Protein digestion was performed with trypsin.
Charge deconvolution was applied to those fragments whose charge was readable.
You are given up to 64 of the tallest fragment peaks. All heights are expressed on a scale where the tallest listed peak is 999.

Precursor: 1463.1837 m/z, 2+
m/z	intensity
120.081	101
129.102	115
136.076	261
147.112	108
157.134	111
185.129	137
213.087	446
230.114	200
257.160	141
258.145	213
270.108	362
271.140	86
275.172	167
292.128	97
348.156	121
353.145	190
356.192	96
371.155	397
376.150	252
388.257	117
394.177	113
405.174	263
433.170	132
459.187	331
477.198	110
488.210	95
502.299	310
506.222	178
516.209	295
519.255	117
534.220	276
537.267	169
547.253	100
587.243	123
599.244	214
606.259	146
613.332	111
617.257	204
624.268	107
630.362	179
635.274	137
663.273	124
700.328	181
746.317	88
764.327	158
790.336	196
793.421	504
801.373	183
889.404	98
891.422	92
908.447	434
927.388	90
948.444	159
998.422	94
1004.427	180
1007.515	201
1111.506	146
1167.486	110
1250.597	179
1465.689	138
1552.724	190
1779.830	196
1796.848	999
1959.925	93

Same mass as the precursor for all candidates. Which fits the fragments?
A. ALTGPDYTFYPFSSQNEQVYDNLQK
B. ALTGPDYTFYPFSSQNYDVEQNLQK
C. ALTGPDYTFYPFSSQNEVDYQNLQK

The answer is C, ALTGPDYTFYPFSSQNEVDYQNLQK.

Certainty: 99%
Assignments: 120.081 immonium F, 129.102 y_1-H2O, 136.076 immonium Y, 147.112 y_1, 157.134 a_2, 185.129 b_2, 213.087 internal PD, 257.160 y_2-H2O, 258.145 y_2-NH3, 270.108 internal GPD, 275.172 y_2, 292.128 internal YQ, 356.192 internal QNL, 371.155 internal TGPD, 376.150 internal PDY, 388.257 y_3, 433.170 internal GPDY, 459.187 internal SQNE, 477.198 internal PDYT, 502.299 y_4, 506.222 internal VDYQ, 519.255 internal YQNL, 537.267 b_6-H2O, 547.253 internal PFSSQ, 613.332 y_5-NH3, 624.268 internal PDYTF, 630.362 y_5, 700.328 b_7-H2O, 793.421 y_6, 801.373 b_8-H2O, 891.422 y_7-NH3, 908.447 y_7, 948.444 b_9-H2O, 1007.515 y_8, 1111.506 b_10-H2O, 1250.597 y_10, 1465.689 y_12, 1552.724 y_13, 1779.830 y_15-NH3, 1796.848 y_15, 1959.925 y_16